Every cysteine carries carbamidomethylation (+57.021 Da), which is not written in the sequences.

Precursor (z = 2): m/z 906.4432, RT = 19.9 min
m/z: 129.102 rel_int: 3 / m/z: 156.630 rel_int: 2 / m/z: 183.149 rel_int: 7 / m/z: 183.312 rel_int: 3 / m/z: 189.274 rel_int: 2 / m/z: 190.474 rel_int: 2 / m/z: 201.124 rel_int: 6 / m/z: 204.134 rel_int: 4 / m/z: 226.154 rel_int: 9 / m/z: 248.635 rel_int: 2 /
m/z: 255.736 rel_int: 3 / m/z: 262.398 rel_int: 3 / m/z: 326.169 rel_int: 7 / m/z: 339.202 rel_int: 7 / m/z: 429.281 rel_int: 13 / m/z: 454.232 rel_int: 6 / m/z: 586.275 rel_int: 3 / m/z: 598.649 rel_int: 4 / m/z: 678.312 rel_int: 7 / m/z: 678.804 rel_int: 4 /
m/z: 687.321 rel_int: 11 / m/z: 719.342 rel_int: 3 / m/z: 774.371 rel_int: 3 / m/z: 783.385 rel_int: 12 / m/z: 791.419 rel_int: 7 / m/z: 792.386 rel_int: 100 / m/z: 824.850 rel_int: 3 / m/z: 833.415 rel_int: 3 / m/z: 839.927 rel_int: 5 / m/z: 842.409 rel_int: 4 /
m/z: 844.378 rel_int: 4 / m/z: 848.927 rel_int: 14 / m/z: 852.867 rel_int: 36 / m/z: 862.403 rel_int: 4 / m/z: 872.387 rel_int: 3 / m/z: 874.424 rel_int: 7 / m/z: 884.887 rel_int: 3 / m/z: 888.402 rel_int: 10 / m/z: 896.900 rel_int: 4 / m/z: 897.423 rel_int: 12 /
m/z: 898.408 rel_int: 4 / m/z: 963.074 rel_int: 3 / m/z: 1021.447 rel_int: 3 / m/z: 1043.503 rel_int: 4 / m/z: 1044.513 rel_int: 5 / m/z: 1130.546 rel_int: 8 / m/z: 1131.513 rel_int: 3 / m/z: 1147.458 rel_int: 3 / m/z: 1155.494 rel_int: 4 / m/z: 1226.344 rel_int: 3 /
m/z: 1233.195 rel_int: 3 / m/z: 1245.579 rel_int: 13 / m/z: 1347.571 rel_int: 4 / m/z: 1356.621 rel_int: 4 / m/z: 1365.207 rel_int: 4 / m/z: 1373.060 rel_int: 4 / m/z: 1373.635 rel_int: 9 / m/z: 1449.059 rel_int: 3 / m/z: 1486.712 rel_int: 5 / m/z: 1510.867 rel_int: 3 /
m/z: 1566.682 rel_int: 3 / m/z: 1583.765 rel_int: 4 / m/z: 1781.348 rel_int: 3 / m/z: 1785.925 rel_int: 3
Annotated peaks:
m/z 129.102: y1-18
m/z 201.124: a2
m/z 204.134: y2
m/z 226.154: internal PK
m/z 326.169: b3
m/z 339.202: internal PIQ
m/z 429.281: y4
m/z 454.232: internal PIQD
m/z 678.312: y13-18(2+)
m/z 678.804: y13-17(2+)
m/z 687.321: y13(2+)
m/z 783.385: y15-18(2+)
m/z 791.419: y8
m/z 792.386: y15(2+)
m/z 839.927: y16-18(2+)
m/z 848.927: y16(2+)
m/z 897.423: precursor-18(2+)
m/z 1021.447: b9
m/z 1043.503: y10
m/z 1044.513: y10+i
m/z 1130.546: y11
m/z 1245.579: y12
m/z 1356.621: y13-17
m/z 1373.635: y13
m/z 1486.712: y14
m/z 1583.765: y15
Proposed sequence: DLPIQDSHDSSTSPKGK (confidence 99%)
Mods: none
Molecular formula: C75H122N22O30
Calculated monoisotopic mass: 1810.8697 Da
Precursor error: +1.2 ppm
Intensity explained: 63%
Bond coverage: 10 of 16
Stretches of unproven order: H8-D9, S10-S13, P14-K15, G16-K17

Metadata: Recorded for this sample: run type: standard. Fragmentation mode: HCD. Sample: chemically synthesised peptides.